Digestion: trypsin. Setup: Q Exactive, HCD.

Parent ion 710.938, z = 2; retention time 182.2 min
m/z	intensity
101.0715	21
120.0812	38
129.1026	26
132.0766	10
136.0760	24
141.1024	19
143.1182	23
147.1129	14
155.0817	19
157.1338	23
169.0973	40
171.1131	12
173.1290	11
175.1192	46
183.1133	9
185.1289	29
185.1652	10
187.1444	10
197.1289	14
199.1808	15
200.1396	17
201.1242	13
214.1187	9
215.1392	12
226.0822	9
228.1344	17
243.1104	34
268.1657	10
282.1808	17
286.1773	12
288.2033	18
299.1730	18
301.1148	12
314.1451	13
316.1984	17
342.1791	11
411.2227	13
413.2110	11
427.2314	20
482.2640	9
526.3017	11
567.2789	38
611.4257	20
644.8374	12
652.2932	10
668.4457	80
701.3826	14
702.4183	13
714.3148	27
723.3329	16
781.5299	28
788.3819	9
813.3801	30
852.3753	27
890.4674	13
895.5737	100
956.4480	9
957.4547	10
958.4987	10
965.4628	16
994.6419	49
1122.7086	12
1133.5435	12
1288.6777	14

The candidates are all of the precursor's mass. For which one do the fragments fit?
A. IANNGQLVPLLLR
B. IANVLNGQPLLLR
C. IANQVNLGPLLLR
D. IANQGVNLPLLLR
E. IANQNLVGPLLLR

C, i.e. IANQVNLGPLLLR. Matched fragment ions of the b and y series: 7 for A, 6 for B, 12 for C, 8 for D and 9 for E.

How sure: 0.99
Peak annotations:
| m/z | ion |
|---|---|
| 175.1192 | y1 |
| 288.2033 | y2 |
| 611.4257 | y5 |
| 668.4457 | y6 |
| 781.5299 | y7 |
| 895.5737 | y8 |
| 994.6419 | y9 |
| 1122.7086 | y10 |
| 185.1289 | b2 |
| 299.1730 | b3 |
| 427.2314 | b4 |
| 526.3017 | b5 |
| 890.4674 | b9-NH3 |
| 157.1338 | a2 |
| 702.4183 | p-NH3++ |
| 268.1657 | internal LGP |
| 314.1451 | internal ANQ |
| 342.1791 | internal NQV |
| 101.0715 | Imm-Q |